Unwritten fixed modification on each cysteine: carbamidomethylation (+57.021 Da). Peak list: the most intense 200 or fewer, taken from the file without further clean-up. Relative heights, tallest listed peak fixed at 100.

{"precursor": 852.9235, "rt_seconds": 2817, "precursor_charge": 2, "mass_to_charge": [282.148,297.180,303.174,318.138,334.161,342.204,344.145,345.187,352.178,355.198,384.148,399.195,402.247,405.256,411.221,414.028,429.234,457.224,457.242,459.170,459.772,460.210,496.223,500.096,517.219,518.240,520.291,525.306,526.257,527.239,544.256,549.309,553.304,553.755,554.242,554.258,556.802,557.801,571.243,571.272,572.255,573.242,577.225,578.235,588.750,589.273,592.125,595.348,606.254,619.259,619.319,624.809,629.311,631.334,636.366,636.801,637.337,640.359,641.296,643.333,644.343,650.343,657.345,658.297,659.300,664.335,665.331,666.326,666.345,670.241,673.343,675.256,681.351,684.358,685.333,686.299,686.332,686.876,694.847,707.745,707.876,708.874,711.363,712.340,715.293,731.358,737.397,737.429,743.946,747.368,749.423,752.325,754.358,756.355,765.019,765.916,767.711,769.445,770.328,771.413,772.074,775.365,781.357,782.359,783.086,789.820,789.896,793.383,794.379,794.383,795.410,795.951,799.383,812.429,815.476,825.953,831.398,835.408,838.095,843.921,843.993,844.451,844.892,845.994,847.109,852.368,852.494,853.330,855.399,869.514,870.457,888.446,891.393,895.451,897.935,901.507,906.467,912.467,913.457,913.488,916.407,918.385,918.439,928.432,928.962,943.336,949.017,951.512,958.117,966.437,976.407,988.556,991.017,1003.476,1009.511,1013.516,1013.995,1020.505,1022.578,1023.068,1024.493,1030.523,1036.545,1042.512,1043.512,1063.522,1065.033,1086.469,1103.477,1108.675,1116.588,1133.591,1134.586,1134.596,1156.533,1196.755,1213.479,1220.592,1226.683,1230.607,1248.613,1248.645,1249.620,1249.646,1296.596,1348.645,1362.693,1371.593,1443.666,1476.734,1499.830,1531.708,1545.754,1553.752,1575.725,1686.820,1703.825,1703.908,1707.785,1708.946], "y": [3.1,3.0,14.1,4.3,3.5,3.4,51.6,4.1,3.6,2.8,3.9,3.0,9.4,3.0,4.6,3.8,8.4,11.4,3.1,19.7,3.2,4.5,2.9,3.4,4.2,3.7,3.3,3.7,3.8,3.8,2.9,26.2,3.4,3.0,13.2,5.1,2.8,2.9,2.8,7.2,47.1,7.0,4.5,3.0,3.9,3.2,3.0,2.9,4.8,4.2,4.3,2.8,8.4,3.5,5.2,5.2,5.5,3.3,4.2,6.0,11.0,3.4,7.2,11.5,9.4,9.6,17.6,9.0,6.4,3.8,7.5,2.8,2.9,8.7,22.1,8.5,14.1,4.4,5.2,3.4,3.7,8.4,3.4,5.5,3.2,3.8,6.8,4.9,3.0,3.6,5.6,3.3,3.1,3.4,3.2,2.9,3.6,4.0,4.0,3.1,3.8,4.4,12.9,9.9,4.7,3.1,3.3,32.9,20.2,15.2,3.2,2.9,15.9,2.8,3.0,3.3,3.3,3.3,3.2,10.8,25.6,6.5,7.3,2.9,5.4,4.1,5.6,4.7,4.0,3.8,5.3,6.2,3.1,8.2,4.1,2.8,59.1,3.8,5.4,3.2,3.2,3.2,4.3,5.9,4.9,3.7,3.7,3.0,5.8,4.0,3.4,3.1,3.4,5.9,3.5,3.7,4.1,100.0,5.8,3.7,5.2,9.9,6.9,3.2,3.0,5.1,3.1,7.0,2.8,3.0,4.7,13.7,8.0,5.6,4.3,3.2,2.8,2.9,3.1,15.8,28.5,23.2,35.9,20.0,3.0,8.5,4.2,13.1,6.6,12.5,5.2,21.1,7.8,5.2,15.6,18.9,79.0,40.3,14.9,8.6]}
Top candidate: IDDIDLNLEDFVQR
Chance of being right: 99%
Other contenders: none close
Error: -2.5 ppm
From protein: Methionine--tRNA ligase (metG, Q8X7E7)
Protein positions: 368-381
Species: Escherichia coli
Observed mass: 1703.832 Da
Matched peaks: 303.174 -> y2; 402.247 -> y3; 549.309 -> y4; 664.335 -> y5; 793.383 -> y6; 906.467 -> y7; 1020.505 -> y8; 1133.591 -> y9; 1248.613 -> y10; 624.809 -> y10++; 681.351 -> y11++; 1476.734 -> y12; 344.145 -> b3; 457.224 -> b4; 572.255 -> b5; 685.333 -> b6; 799.383 -> b7; 912.467 -> b8; 1156.533 -> b10; 775.365 -> y6-H2O; 888.446 -> y7-H2O; 1003.476 -> y8-NH3; 1116.588 -> y9-NH3; 1230.607 -> y10-H2O; 554.242 -> b5-H2O; 781.357 -> b7-H2O; 895.451 -> b8-NH3; 1024.493 -> b9-NH3; 429.234 -> a4; 544.256 -> a5; 657.345 -> a6; 843.921 -> precursor-H2O++; 459.170 -> internal DDID; 686.332 -> b6 isotope; 782.359 -> b7-H2O isotope; 794.379 -> y6 isotope; 794.383 -> y6 isotope; 1134.586 -> y9 isotope; 1134.596 -> y9 isotope; 1249.620 -> y10 isotope

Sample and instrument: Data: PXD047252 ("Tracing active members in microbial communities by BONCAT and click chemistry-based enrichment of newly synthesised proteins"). The study's record names Saccharomyces cerevisiae and Escherichia coli str. K-12 substr. W3110. Conditions of this sample: extract: newly synthesised protein eluate (amino acid-blocked streptavidin beads). Protease for the digest: trypsin. Measured on Bruker Daltonics timsTOF series.